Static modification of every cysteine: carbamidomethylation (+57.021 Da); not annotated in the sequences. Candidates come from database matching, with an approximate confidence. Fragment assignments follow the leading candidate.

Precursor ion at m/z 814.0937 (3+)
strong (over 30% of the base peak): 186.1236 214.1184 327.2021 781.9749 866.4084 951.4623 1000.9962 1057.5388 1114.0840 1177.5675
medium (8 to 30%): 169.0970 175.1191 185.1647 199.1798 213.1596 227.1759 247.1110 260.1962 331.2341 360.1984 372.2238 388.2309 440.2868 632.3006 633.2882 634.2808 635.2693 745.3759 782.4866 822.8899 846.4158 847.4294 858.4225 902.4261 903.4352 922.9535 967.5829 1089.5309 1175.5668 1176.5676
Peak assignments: 260.1962 y2 +IK | 331.2341 y3 +A | 822.8899 y15²⁺ | 866.4084 y16²⁺ +S | 922.9535 y17²⁺ +L | 951.4623 y18²⁺ +G | 1000.9962 y19²⁺ +V | 1057.5388 y20²⁺ +L | 1114.0840 y21²⁺ +L | 214.1184 b2 +NV | 327.2021 b3 +L | 440.2868 b4 +L | 186.1236 a2 | 185.1647 VL-CO internal | 199.1798 LL-CO internal | 213.1596 VL internal | 227.1759 LL internal
Best hit: NVLLVGLSGDRGLCGAYNSYAIK - fairly high, 90%
Modifications: only the fixed ones
Molecular formula: C107H174N30O33S
Calculated mass: 2439.2580 Da
Explained intensity: 63%
Bond coverage: 9 of 22
Organism: Ectocarpus siliculosus

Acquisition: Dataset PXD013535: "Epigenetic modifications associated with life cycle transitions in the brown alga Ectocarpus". organism=Ectocarpus siliculosus. Sample conditions: strain: Ec32; material: histones from isolated nuclei; extract: acid-extracted histones, SDS-PAGE gel band, protease digest. The peptides come from proteins digested with trypsin. Tandem mass spectra were obtained on Q Exactive HF-X by means of HCD fragmentation.